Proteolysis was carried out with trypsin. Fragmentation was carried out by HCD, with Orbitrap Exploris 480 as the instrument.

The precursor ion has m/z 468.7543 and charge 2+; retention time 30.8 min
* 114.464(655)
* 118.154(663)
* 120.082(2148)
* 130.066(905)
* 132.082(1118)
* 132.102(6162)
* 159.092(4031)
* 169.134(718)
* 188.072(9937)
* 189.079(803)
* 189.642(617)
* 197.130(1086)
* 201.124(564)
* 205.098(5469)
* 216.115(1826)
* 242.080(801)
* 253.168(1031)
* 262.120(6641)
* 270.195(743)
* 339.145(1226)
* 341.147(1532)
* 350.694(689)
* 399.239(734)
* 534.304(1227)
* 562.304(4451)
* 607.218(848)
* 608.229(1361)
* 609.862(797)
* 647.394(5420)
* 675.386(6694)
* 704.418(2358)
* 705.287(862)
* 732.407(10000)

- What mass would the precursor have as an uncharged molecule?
  935.494 Da. Working: subtract the proton mass 1.00728 from the m/z, then multiply by 2.

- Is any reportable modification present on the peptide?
  No modification to report.

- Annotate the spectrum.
  205.098 y1; 262.120 y2; 270.195 b2; 399.239 b3; 562.304 b4; 675.386 b5; 732.407 b6; 253.168 b2-NH3; 534.304 a4; 647.394 a5; 159.092 immonium W

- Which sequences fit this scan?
  IREYLGW [almost certain, 98%]

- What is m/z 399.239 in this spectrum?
  m/z 399.239 is due to b3, that is, the first 3 residues (IRE), charge 1+.

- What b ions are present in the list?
  b2, b3, b4, b5 and b6.

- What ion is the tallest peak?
  The m/z 732.407 peak is b6, meaning the first 6 residues (IREYLG), charge 1+.

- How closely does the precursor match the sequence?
  The m/z should be 468.7505 in theory, so the error is +8.0 ppm.